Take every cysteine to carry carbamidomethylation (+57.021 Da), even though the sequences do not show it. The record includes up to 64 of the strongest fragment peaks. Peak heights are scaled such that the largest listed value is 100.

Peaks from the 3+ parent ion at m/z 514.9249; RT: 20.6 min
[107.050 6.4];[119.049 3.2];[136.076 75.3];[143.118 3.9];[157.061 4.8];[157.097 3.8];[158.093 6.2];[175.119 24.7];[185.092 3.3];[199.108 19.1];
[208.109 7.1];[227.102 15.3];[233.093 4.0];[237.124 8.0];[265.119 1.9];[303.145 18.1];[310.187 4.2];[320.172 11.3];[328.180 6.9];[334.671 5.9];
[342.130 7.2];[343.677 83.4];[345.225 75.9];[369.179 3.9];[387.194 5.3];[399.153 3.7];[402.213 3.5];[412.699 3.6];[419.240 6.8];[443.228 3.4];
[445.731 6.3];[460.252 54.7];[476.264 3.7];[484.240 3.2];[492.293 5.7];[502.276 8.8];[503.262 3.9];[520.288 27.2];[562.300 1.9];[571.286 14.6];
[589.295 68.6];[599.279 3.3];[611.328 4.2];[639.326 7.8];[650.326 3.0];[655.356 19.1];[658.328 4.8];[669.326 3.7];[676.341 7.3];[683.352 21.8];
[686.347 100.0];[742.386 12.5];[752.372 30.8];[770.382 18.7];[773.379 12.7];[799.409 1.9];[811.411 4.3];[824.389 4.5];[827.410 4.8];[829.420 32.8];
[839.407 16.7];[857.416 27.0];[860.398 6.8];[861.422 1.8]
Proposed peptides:
1) YRVTYSSPEDGIR (99%)
Modifications: none
Chemical formula: C67H103N19O23
Calculated mass: 1541.7474 Da
Mass error: +3.5 ppm
Bonds covered: 10 of 12
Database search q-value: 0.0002
Observed mass: 1541.753 Da
Stretches of unproven order: Y1-R2, G11-I12
Identified fragments:
m/z 175.12: y1
m/z 345.23: y3
m/z 460.25: y4
m/z 589.30: y5
m/z 686.35: y6
m/z 343.68: y6²⁺
m/z 773.38: y7
m/z 387.19: y7²⁺
m/z 320.17: b2
m/z 419.24: b3
m/z 520.29: b4
m/z 683.35: b5
m/z 770.38: b6
m/z 857.42: b7
m/z 158.09: y1-NH3
m/z 443.23: y4-NH3
m/z 571.29: y5-H2O
m/z 669.33: y6-NH3
m/z 334.67: y6-H2O²⁺
m/z 303.15: b2-NH3
m/z 402.21: b3-NH3
m/z 502.28: b4-H2O
m/z 503.26: b4-NH3
m/z 752.37: b6-H2O
m/z 839.41: b7-H2O
m/z 492.29: a4
m/z 655.36: a5
m/z 742.39: a6
m/z 829.42: a7
m/z 157.10: internal SP-CO
m/z 185.09: internal SP
m/z 199.11: internal PE-CO
m/z 227.10: internal PE
m/z 237.12: internal TY-CO
m/z 265.12: internal TY
m/z 342.13: internal PED
m/z 399.15: internal PEDG
m/z 136.08: immonium Y

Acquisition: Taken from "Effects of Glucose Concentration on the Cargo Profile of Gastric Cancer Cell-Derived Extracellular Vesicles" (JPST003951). Origin (species): Mus musculus. EVs isolated from conditioned media of GAN-KP cells; proteins analysed by LC-MS/MS on a Q Exactive and searched against SwissProt Mus musculus. Recorded for this sample: strain: GAN-KP gastric cancer cells; material: extracellular vesicles from conditioned medium. Protease for the digest: trypsin. Measured on Q Exactive.